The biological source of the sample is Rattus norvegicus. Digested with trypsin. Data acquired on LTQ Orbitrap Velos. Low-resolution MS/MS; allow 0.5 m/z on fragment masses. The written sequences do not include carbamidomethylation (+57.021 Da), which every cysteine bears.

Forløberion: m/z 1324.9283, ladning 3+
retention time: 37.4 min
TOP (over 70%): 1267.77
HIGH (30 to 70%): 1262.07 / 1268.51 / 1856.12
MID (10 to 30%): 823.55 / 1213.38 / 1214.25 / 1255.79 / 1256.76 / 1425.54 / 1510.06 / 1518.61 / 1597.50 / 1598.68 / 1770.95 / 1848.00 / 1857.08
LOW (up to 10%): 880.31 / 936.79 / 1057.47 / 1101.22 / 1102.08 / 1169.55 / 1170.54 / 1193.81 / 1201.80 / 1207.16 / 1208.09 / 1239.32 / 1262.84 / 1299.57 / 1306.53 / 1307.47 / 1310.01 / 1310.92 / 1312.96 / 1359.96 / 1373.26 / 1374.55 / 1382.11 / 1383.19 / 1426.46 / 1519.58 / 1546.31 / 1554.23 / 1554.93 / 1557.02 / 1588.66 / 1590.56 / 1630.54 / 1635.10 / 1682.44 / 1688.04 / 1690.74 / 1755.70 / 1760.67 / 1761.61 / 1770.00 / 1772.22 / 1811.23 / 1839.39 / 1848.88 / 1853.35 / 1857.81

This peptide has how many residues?
35 residues in total.

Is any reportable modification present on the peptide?
No reportable modification.

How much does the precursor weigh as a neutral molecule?
The m/z less the proton mass (1.00728), all multiplied by 3, is 3971.763 Da.

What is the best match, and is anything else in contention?
GDYPCWSAWSGSSGHHSNQLLSFRPVLCANHSDSR
How sure: confident, 99%
Close rivals: none

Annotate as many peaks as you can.
| m/z | ion |
|---|---|
| 823.55 | y14 2+ |
| 1101.22 | y19 2+ |
| 1169.55 | y20 2+ |
| 1208.09 | b22 2+ |
| 1213.38 | y32 3+ |
| 1255.79 | y11 |
| 1267.77 | y33 3+ |
| 1382.11 | y25 2+ |
| 1425.54 | y26 2+ |
| 1510.06 | y27-H2O 2+ or y27-NH3 2+ |
| 1518.61 | y27 2+ |
| 1554.23 | y28 2+ |
| 1597.50 | y29 2+ |
| 1690.74 | y30 2+ |
| 1770.95 | y31 2+ |
| 1856.12 | b33 2+ |

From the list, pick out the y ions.
y11, y14, y19, y20, y25, y26, y27, y28, y29, y30, y31, y32 and y33.